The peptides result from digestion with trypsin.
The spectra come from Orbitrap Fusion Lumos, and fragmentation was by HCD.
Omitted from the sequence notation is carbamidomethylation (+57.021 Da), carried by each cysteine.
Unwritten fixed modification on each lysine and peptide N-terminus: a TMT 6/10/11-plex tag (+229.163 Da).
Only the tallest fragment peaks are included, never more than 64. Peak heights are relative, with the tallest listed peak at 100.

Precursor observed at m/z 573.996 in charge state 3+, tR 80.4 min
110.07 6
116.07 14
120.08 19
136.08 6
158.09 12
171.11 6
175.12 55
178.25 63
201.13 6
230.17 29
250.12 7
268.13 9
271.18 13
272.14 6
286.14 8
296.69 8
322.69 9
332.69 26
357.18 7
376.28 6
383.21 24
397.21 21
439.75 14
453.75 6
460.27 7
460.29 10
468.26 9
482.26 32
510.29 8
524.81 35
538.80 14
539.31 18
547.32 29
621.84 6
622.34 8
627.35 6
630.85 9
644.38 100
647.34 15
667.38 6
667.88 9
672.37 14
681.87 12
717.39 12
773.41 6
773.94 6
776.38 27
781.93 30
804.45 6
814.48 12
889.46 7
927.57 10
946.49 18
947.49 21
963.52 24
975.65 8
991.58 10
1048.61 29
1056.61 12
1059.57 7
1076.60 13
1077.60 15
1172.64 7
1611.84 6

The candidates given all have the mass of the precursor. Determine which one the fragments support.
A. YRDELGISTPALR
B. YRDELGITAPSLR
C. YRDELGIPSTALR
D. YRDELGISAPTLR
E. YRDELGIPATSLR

Choice C (YRDELGIPSTALR).

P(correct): 0.99
Peak assignments: 644.38 y6; 175.12 y1; 482.26 b6^2; 1048.61 a7; 547.32 y5; 230.17 cleaved tag; 776.38 b4-NH3; 332.69 b3^2; 963.52 b6; 947.49 b6-NH3 iso1; 397.21 b4^2; 946.49 b6-NH3; 539.31 b7^2 iso1; 1077.60 b7 iso1; 647.34 b3-NH3; 538.80 b7^2; 672.37 b10-H2O^2; 1076.60 b7; 271.18 y2-NH3; 1056.61 y10; 158.09 y1-NH3; 814.48 y8; 927.57 y9; 460.29 y4; 630.85 b9^2; 268.13 internal PST-H2O; 322.69 y6^2; 286.14 internal PST; 622.34 b9-H2O^2 iso1; 1059.57 b7-NH3; 889.46 b5-NH3; 357.18 internal PSTA; 621.84 b9-H2O^2; 171.11 internal LG; 453.75 b5^2; 136.08 Imm-Y; 272.14 internal RD; 627.35 y6-NH3